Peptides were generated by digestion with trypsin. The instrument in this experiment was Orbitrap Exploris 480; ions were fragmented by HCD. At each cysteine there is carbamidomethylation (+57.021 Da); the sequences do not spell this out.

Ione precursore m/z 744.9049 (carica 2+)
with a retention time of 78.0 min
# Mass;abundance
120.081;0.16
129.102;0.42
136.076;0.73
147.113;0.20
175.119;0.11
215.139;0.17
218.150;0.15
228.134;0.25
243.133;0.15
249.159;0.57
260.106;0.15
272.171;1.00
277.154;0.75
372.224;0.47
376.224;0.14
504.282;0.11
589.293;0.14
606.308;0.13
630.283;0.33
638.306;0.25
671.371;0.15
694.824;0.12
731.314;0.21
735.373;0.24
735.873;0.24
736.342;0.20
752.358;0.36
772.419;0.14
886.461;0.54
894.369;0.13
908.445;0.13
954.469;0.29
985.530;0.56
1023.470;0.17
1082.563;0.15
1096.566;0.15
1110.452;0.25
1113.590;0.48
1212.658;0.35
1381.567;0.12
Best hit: LYVQVNTGLEPQK
Confidence in the match: firm
Elemental formula: C67H109N17O21 | Calculated mass: 1487.7984 Da | Error: -2.1 ppm | Intensity explained: 56% | Cleavages seen: 8 of 12 | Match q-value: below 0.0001 | Neutral mass: 1487.795 Da | Residues whose order the peaks leave open: L1-Y2, G8-E10, P11-Q12
Peak labels: [(129.102, "y1-H2O"), (136.076, "Imm-Y"), (147.113, "y1"), (215.139, "int LE-CO"), (228.134, "int VQ"), (243.133, "int LE"), (249.159, "a2"), (277.154, "b2"), (372.224, "y3"), (376.224, "b3"), (504.282, "b4"), (671.371, "y6"), (772.419, "y7"), (886.461, "y8"), (985.530, "y9"), (1096.566, "y10-NH3"), (1113.590, "y10"), (1212.658, "y11")]
Likely also present: ADRCDIYTDVDGVYTTDPR, 3+, precursor 744.67. Ions: y1 175.119, y2 272.171, y5 589.293, b6 731.314, y6 752.358, y8 908.445, y9 1023.470, b9 1110.452, b12 1381.567